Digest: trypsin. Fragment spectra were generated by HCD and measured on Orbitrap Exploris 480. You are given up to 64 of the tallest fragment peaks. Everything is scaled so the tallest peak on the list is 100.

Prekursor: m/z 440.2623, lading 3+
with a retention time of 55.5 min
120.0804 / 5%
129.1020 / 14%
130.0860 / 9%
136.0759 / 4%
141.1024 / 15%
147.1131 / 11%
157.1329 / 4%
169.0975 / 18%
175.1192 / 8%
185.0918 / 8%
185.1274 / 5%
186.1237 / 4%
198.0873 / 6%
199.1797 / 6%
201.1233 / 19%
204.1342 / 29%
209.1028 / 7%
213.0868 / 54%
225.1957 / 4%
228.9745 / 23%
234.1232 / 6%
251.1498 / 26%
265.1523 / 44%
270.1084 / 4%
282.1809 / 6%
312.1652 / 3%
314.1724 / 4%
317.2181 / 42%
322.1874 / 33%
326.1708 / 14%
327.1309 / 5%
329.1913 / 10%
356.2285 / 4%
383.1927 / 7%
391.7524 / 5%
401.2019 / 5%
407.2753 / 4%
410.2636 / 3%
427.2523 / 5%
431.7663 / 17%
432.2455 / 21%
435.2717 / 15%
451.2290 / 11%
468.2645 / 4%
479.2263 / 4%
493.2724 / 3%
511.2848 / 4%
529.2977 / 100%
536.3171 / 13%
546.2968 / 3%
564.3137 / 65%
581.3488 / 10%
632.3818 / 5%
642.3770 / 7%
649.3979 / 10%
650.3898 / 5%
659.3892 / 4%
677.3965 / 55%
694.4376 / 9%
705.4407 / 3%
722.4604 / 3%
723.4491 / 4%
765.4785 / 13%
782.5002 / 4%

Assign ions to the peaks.
y1 +K = 147.11 | y2 +G = 204.13 | y3 +I = 317.22 | y4 +D = 432.25 | y5 +P = 529.30 | y5++ = 265.15 | y6 +L = 642.38 | b2 +LH = 251.15 | b3 +A = 322.19 | b4 +L = 435.27 | b5 +E = 564.31 | b6 +L = 677.40 | y1-H2O = 129.10 | y1-NH3 = 130.09 | y2-H2O = 186.12 | y5-H2O = 511.28 | b6-H2O = 659.39 | a4 = 407.28 | a5 = 536.32 | a6 = 649.40 | int. AL-CO = 157.13 | int. PD-CO = 185.09 | int. AL = 185.13 | int. HA = 209.10 | int. PD = 213.09 | int. ALE = 314.17 | int. LPD = 326.17 | int. PDIG = 383.19 | int. ALEL = 427.25 | int. HALE = 451.23

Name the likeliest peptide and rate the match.
LHALELLPDIGK
How sure: 99%
Alternative assignments: none

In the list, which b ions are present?
b2, b3, b4, b5 and b6.